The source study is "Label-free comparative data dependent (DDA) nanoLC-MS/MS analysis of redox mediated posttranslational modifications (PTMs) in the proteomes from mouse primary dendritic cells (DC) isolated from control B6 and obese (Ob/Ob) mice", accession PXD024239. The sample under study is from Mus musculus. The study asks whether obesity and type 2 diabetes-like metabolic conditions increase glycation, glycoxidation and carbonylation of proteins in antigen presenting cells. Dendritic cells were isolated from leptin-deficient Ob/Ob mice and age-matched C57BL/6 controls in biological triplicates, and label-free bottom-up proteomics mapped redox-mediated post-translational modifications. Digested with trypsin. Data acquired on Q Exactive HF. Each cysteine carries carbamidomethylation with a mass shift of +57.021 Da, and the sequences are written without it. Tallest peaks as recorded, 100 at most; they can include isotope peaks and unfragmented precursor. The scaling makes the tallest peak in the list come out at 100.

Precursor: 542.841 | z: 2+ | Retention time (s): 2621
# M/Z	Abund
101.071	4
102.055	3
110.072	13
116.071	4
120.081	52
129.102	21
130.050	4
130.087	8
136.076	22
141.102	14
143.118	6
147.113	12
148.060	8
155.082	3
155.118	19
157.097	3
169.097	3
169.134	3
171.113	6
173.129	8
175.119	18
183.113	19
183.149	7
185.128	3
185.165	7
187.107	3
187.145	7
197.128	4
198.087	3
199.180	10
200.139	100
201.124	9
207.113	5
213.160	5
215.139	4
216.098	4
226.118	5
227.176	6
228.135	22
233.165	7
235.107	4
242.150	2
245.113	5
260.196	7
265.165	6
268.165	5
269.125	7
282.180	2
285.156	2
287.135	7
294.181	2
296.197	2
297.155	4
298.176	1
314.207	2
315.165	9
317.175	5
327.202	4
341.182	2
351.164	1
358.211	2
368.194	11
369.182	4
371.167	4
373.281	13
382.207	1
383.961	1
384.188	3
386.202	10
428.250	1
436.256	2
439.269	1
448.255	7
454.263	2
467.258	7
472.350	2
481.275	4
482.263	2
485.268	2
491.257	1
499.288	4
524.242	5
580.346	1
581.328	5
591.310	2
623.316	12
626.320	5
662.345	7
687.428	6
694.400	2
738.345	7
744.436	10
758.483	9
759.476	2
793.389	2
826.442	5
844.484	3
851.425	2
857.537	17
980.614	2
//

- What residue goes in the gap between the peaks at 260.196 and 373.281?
  Taking the difference yields 113.085, in agreement with leucine or isoleucine (L/I), residue mass 113.084.

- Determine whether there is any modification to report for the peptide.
  No modifications to list.

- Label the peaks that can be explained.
  147.113: y1 +K; 260.196: y2 +L; 373.281: y3 +L; 472.350: y4 +V; 758.483: y7 +ANT; 857.537: y8 +V; 228.135: b2 +NI; 327.202: b3 +V; 129.102: y1-H2O; 130.087: y1-NH3; 200.139: a2; 269.125: int(ANT-H2O); 285.156: int(VAN); 287.135: int(ANT); 296.197: int(TVL-H2O); 297.155: int(NTV-H2O); 314.207: int(TVL); 315.165: int(NTV); 386.202: int(VANT); 428.250: int(NTVL)

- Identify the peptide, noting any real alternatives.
  NIVANTVLLK
Assignment confidence: near certain

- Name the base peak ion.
  The ion a2 gives the peak at m/z 200.139; it corresponds to the first 2 residues (NI), charge 1+, minus CO.